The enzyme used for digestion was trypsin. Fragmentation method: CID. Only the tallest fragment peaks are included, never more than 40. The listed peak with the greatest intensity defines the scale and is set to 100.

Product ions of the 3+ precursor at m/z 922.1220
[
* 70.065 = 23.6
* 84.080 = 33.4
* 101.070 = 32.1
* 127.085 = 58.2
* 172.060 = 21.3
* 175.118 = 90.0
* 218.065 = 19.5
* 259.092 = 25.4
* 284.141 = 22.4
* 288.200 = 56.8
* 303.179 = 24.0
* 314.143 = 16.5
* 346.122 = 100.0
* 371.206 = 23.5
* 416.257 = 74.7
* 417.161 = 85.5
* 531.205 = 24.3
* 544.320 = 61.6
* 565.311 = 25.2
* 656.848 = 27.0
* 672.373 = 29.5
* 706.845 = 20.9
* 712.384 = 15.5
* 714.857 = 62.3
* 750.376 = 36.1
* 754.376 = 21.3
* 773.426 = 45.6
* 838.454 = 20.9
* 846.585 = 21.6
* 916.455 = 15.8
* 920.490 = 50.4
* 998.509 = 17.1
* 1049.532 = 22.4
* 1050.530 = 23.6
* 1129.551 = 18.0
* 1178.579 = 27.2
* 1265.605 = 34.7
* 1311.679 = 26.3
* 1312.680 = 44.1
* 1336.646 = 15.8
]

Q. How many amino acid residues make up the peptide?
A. Its length is 23 residues.

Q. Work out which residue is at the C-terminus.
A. R (arginine).

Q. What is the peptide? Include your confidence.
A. WPPALFASQMQK[+43.0058]ASEEFTQQQLR
Confidence: 0.90

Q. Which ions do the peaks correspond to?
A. 346.122 internal SEE, 175.118 y1, 417.161 internal ASEE, 416.257 y3, 714.857 b12^2+, 544.320 y4, 288.200 y2, 920.490 y7, 773.426 y6, 750.376 b13^2+, 1265.605 y10, 101.070 Imm-Q, 672.373 y5, 1178.579 y9, 259.092 internal EE, 565.311 b5, 1050.530 y8 M+1, 70.065 Imm-P, 284.141 b2, 1049.532 y8, 754.376 y12^2+, 1129.551 b10, 998.509 b9, 1336.646 y11, 916.455 p-NH3^3+, 712.384 b6

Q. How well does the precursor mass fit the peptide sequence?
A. The theoretical value, m/z 922.1219, yields a relative error of +0.1 ppm.

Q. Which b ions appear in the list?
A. b2, b5, b6, b9, b10, b12 and b13.

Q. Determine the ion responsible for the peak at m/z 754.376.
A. mz=754.376; ion=y12^2+; description=the last 12 residues (KASEEFTQQQLR), charge 2+